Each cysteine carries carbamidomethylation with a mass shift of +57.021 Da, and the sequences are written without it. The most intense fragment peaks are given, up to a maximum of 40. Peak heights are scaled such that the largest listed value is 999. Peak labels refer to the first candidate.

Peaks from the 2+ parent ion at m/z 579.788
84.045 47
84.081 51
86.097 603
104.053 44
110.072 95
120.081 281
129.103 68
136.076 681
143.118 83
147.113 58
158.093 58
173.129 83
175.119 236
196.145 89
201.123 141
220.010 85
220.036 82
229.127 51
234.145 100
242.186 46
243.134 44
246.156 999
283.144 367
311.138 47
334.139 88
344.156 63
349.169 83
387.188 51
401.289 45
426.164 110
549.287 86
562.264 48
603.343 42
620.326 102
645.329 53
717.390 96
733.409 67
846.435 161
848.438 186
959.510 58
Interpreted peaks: 136.08 Imm-Y, 86.10 Imm-L/I, 283.14 a2, 120.08 Imm-F, 848.44 y8, 426.16 b3, 620.33 y6, 234.15 y2, 549.29 y5, 349.17 y3, 129.10 y1-H2O, 733.41 y7, 147.11 y1, 84.08 Imm-K-NH3, 387.19 int DLAS, 311.14 b2
First choice: YFDLASIDSK
Match probability: 99%
Also possible: n/a
Modified residues: none | Chemical formula: C53H79N11O18 | Theoretical neutral mass: 1157.5605 Da | Backbone bonds with an ion: 7 of 9 | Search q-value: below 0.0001 | Measured neutral mass: 1157.561 Da
Probable second peptide in the scan: LSIENSDLLR, 2+, precursor 580.32. Ions: 175.12 y1, 201.12 b2, 401.29 y3, 603.34 y5, 717.39 y6, 846.44 y7, 959.51 y8

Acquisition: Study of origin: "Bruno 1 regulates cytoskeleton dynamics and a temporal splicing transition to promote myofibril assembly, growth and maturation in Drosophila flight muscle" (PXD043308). Sampled organism(s): Drosophila melanogaster. Recorded for this sample: material: flight muscle. Proteolytic enzyme: trypsin. Tandem mass spectra were obtained on Q Exactive HF by means of HCD fragmentation.